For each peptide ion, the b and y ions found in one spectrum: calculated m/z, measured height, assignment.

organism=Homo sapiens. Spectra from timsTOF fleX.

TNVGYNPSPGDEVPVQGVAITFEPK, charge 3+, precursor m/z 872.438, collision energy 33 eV
535.251	39	b5
545.301	62	y10(2+)
621.324	19	y5
643.361	87	y12(2+)
649.294	69	b6
692.895	61	y13(2+)
805.445	46	y7
833.379	64	b8
891.967	87	y17(2+)
904.514	32	y8
961.535	96	y9
1041.031	41	y20(2+)
1089.594	100	y10
1231.523	24	b12
1330.591	33	b13

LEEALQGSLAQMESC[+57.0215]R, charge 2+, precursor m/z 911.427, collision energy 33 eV
372.177	100	b3
422.182	48	y3
443.214	81	b4
551.224	49	y4
556.298	59	b5
682.265	48	y5
684.356	26	b6
741.378	50	b7
810.323	59	y6
828.410	53	b8
881.360	50	y7
941.494	38	b9
994.444	17	y8
1012.531	42	b10
1081.476	44	y9
1138.498	33	y10
1140.589	53	b11
1266.557	19	y11
1271.630	22	b12

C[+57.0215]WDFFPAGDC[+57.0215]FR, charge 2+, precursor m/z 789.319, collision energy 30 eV
462.144	41	b3
482.218	92	y3
609.213	100	b4
654.266	69	y5
725.304	64	y6
756.281	47	b5
822.356	53	y7
853.334	43	b6
924.371	69	b7
969.425	34	y8
1116.493	30	y9

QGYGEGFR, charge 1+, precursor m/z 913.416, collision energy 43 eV
379.209	73	y3
406.172	100	b4
535.215	54	b5
565.273	58	y5
785.358	41	y7

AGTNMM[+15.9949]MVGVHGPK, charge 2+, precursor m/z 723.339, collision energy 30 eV
301.187	99	y3
475.197	50	b5
594.336	54	y6
622.232	53	b6
693.404	100	y7
753.273	28	b7
824.445	9	y8
852.341	37	b8
971.480	50	y9
1102.521	38	y10